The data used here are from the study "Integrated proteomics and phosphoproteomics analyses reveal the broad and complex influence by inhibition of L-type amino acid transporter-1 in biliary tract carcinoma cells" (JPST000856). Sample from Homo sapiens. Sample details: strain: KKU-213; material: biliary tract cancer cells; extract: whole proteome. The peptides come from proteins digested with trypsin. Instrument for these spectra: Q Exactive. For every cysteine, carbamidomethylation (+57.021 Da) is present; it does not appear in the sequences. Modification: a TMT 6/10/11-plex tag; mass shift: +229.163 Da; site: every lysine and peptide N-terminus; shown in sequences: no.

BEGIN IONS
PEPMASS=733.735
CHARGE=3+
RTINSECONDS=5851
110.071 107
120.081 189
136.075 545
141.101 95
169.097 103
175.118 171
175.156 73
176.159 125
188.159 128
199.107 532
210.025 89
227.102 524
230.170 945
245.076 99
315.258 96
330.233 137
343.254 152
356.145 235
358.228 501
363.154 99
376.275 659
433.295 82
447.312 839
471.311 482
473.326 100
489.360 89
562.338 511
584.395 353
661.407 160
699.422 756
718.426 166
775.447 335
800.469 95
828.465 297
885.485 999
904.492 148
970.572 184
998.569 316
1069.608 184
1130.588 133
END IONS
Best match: QLIDEGIAPEEGGVDAK (99%)
Chemical formula: C90[13C]8H161N21[15N]2O33; Calculated monoisotopic mass: 2198.1836 Da; Cleavages seen: 15 of 16; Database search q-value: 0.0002; Protein: Zinc finger C3HC-type protein 1 (ZC3HC1, Q86WB0); Position in protein: 34-50; Organism: Homo sapiens
Peaks accounted for: int. AP-CO at 141.101, int. AP at 169.097, int. PE-CO at 199.107, int. PE at 227.102, whole tag at 230.170, int. DE at 245.076, a1 at 330.233, int. PEE at 356.145, b1 at 358.228, y1 at 376.275, y2 at 447.312, b2 at 471.311, y3 at 562.338, b3 at 584.395, y4 at 661.407, b4 at 699.422, y5 at 718.426, y6 at 775.447, a5 at 800.469, b5 at 828.465, b6 at 885.485, y7 at 904.492, a7 at 970.572, b7 at 998.569, b8 at 1069.608, y9 at 1130.588